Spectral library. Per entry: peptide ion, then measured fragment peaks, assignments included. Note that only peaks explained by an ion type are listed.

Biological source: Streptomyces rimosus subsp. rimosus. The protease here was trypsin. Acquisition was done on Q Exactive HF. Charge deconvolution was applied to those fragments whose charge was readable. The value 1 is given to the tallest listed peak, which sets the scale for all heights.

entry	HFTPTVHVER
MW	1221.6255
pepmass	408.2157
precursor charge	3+
- 110.072 <1.00> <imm(H)>
- 120.081 <0.22> <imm(F)>
- 171.113 <0.04> <internal TP-CO>
- 175.119 <0.19> <y1>
- 199.109 <0.04> <internal TP>
- 201.124 <0.03> <internal TV>
- 209.141 <0.04> <internal VH-CO>
- 237.136 <0.05> <internal VH>
- 257.141 <0.11> <a2>
- 285.135 <0.23> <b2>
- 304.162 <0.08> <y2>
- 386.182 <0.13> <b3>
- 403.231 <0.26> <y3>
- 540.290 <0.57> <y4>
- 566.274 <0.06> <b5-H2O>
- 584.285 <0.04> <b5>
- 639.358 <0.10> <y5>
- 665.342 <0.03> <b6-H2O>
- 683.356 <0.03> <b6>
- 740.406 <0.08> <y6>
- 837.460 <0.31> <y7>
Confidence: 99%

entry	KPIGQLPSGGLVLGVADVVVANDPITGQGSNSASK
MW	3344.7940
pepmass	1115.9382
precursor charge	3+
- 234.145 <0.09> <y2>
- 343.162 <0.08> <internal GVAD>
- 392.214 <0.08> <y4>
- 511.291 <0.12> <internal PSGGLV>
- 593.289 <0.08> <y6>
- 637.404 <0.32> <b6>
- 650.309 <0.31> <y7>
- 835.390 <0.37> <y9>
- 936.435 <0.53> <y10>
- 1048.620 <0.22> <b11>
- 1129.555 <0.08> <y12-NH3>
- 1146.577 <0.74> <y12>
- 1260.772 <0.31> <b13>
- 1261.598 <0.09> <y13>
- 1317.793 <0.58> <b14>
- 1357.623 <0.09> <y14-H2O>
- 1375.645 <0.56> <y14>
- 1388.857 <0.15> <a15>
- 1416.860 <0.52> <b15>
- 1429.660 <0.15> <y15-NH3>
- 1446.683 <0.68> <y15>
- 1487.896 <0.18> <b16>
- 1528.730 <0.11> <y16-NH3>
- 1545.752 <0.49> <y16>
- 1602.924 <1.00> <b17>
- 1644.821 <0.27> <y17>
- 1701.995 <0.48> <b18>
- 1801.065 <0.18> <b19>
- 1900.125 <0.15> <b20>
- 2200.237 <0.09> <b23>
Confidence: 99%